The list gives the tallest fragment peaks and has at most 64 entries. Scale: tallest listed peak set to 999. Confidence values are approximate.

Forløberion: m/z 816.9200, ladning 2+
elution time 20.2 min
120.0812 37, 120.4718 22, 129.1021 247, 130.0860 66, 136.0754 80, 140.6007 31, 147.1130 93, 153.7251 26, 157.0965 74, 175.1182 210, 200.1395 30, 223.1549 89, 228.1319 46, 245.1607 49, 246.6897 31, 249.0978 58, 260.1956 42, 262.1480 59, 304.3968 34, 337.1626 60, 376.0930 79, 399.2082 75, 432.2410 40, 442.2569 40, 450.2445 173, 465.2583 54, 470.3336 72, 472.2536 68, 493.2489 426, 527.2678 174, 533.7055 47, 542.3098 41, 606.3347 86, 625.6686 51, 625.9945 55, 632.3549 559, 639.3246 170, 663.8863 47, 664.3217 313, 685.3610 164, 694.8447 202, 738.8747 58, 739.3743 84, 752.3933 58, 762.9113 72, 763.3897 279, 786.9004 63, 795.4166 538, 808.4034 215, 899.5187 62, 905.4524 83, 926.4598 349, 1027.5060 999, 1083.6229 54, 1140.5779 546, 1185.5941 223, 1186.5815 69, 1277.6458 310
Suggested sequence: [Carbamyl]-LAQHITYVHQHSR
Confidence: firm
Modifications: carbamylation on the N-terminus
Molecular formula: C71H109N25O20
Monoisotopic mass: 1631.8281 Da
Precursor mass error: -1.6 ppm
Bond coverage: 12 of 12
From protein: DNA replication licensing factor MCM7 (MCM7, P33993)
Protein positions: 533-545
Protein's organism: Homo sapiens
Order not shown by the fragments: none
Assignments:
175.1182  y_1
262.1480  y_2
399.2082  y_3
527.2678  y_4
664.3217  y_5
763.3897  y_6
926.4598  y_7
1027.5060  y_8
1140.5779  y_9
1277.6458  y_10
639.3246  y_10^2+
738.8747  y_12^2+
157.0965  b_1
228.1319  b_2
493.2489  b_4
606.3347  b_5
694.8447  y_11-17^2+
129.1021  a_1
200.1395  a_2
465.2583  a_4
808.4034  precursor-17^2+
337.1626  internal AQH
450.2445  internal AQHI
136.0754  immonium Y
739.3743  y_12^2+ iso1

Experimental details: organism=Homo sapiens. The sample: run type: fraction series; strain: HEK293; material: cells; dose: 1 mg peptide; fraction: 06. The enzyme used for digestion was trypsin. The spectra were recorded with HCD fragmentation.